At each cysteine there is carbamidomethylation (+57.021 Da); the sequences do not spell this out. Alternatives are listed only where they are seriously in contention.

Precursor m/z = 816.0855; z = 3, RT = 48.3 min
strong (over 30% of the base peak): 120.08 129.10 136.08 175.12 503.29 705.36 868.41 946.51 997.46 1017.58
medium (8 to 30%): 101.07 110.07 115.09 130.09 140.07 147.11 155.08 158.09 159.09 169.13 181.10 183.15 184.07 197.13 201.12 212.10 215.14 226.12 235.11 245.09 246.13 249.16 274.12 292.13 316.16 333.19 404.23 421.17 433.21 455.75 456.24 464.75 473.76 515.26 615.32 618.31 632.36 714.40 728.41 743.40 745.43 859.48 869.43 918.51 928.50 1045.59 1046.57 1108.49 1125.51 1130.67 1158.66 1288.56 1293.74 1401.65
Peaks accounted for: 175.12 (y1 +R); 333.19 (y3 +SA); 404.23 (y4 +A); 503.29 (y5 +V); 618.31 (y6 +D); 705.36 (y7 +S); 868.41 (y8 +Y); 997.46 (y9 +E); 1125.51 (y10 +Q); 1288.56 (y11 +Y); 1401.65 (y12 +L); 632.36 (b5); 745.43 (b6 +L); 859.48 (b7 +N); 946.51 (b8 +S); 473.76 (b8(2+)); 1045.59 (b9 +V); 1158.66 (b10 +L); 158.09 (y1-17); 316.16 (y3-17); 1108.49 (y10-17); 615.32 (b5-17); 728.41 (b6-17); 928.50 (b8-18); 464.75 (b8-18(2+)); 101.07 (a1); 918.51 (a8); 1017.58 (a9); 1130.67 (a10); 292.13 (YQ internal); 421.17 (YQE internal); 120.08 (imm(F)); 136.08 (imm(Y))
Assignment: QSRFLLNSVLYQEYSDVASAR
P(correct): 0.99
Elemental formula: C108H168N30O35
Share of listed intensity explained: 67%
Bonds covered: 15 of 20
Precursor neutral mass: 2445.235 Da

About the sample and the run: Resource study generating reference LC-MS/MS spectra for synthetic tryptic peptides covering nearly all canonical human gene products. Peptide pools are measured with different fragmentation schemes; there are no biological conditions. Sample conditions: run type: standard. Fragmented by HCD. No biological sample was used; the peptides were synthesised.